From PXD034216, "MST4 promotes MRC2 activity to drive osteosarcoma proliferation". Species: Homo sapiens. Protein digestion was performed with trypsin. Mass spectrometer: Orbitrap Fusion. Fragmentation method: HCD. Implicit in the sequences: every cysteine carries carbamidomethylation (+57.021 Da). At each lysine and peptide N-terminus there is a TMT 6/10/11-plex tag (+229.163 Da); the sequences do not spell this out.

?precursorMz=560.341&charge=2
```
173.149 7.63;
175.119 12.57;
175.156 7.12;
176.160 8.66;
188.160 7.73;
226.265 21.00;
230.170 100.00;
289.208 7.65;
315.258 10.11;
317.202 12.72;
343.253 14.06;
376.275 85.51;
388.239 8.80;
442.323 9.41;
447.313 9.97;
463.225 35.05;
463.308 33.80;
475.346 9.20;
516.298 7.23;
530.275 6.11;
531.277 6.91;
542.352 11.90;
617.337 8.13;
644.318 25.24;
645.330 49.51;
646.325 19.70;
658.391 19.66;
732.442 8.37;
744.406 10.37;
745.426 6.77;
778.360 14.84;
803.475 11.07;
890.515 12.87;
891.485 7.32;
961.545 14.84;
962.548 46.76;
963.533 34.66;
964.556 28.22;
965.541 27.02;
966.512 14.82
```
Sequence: SAGAEVK
ID confidence: almost certain, 99%
Alternatives: none close
Modified residues: only the fixed ones
Elemental formula: C43[13C]8H88N10[15N]2O15
Intensity explained: 42%
Protein: Transforming acidic coiled-coil-containing protein 1 (TACC1, O75410)
Location: 518-524
Neutral mass: 1118.667 Da
Residues the ladder does not order: G3-A4
Assignments: {"376.275": "y1+", "475.346": "y2+", "732.442": "y5+", "803.475": "y6+", "317.202": "b1+", "388.239": "b2+", "516.298": "b4+", "645.330": "b5+", "744.406": "b6+", "658.391": "y4-NH3+", "289.208": "a1+", "230.170": "cleaved tag"}